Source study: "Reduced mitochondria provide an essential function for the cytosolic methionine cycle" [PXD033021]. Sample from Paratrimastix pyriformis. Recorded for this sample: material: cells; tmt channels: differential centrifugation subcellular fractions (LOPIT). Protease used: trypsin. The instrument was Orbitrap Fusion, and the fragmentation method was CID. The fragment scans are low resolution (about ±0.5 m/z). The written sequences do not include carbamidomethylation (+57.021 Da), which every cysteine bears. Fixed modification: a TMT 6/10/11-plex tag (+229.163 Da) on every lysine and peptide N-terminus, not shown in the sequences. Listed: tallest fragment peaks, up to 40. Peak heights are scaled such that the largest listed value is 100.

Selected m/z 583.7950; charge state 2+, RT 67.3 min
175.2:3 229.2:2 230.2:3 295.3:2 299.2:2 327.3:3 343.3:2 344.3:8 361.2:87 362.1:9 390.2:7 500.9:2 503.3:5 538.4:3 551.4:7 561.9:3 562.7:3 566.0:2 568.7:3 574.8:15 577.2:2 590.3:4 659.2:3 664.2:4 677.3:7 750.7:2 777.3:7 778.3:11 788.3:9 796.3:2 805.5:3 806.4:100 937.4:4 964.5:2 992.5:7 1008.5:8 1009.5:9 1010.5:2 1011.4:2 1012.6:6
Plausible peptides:
1. CLSSEWR: 99%
Formula: C47[13C]4H80N13[15N]O15S
Mass error: +0.1 ppm
Explained intensity: 80%
Backbone bonds with an ion: 6 of 6
Protein match: Dipeptidyl aminopeptidase B (PAPYR_5203, A0ABQ8UI67)
Protein positions: 670-676
Protein's organism: Paratrimastix pyriformis
Labelled peaks:
m/z 175.2: y1 +R
m/z 361.2: y2 +W
m/z 664.2: y5 +SSE
m/z 777.3: y6 +L
m/z 390.2: b1 +C
m/z 503.3: b2 +L
m/z 590.3: b3 +S
m/z 677.3: b4 +S
m/z 806.4: b5 +E
m/z 992.5: b6 +W
m/z 343.3: y2-18
m/z 344.3: y2-17
m/z 659.2: b4-18
m/z 788.3: b5-18
m/z 778.3: a5
m/z 964.5: a6
m/z 574.8: precursor-18^2+
m/z 362.1: y2 isotope